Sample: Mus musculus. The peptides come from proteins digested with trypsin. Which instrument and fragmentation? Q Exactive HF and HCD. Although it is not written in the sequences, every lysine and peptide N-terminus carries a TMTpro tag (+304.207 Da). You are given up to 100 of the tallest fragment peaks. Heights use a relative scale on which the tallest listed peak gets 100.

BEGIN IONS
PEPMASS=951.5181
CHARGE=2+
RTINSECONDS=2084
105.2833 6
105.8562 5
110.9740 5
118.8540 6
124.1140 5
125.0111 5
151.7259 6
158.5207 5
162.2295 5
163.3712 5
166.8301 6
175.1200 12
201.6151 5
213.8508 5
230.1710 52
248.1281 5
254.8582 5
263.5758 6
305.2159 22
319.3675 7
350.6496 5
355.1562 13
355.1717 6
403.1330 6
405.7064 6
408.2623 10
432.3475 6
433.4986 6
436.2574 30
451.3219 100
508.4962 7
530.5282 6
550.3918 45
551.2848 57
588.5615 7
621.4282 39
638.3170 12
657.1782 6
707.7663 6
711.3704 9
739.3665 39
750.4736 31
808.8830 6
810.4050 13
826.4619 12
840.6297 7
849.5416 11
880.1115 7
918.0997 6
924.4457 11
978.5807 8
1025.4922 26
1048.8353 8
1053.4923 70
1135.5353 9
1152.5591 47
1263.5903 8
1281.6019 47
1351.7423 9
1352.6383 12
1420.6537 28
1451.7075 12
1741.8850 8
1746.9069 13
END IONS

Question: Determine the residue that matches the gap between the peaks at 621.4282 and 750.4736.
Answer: gap=129.0454; residue=glutamate (E); residue mass=129.0426

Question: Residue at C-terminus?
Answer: It is lysine (K).

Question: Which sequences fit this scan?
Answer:
1) MDSTANEVEAVK - confident

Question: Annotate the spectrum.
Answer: 305.2159: whole tag, 408.2623: a1, 436.2574: b1, 451.3219: y1, 550.3918: y2, 551.2848: b2, 621.4282: y3, 638.3170: b3, 711.3704: a4, 739.3665: b4, 750.4736: y4, 810.4050: b5, 849.5416: y5, 924.4457: b6, 978.5807: y6, 1025.4922: a7, 1053.4923: b7, 1135.5353: b8-NH3, 1152.5591: b8, 1263.5903: b9-H2O, 1281.6019: b9, 1351.7423: y10, 1352.6383: b10, 1451.7075: b11

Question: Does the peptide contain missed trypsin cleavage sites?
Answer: No missed sites.

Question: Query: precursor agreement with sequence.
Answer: The calculated value is m/z 951.5103, and the resulting error is +8.2 ppm.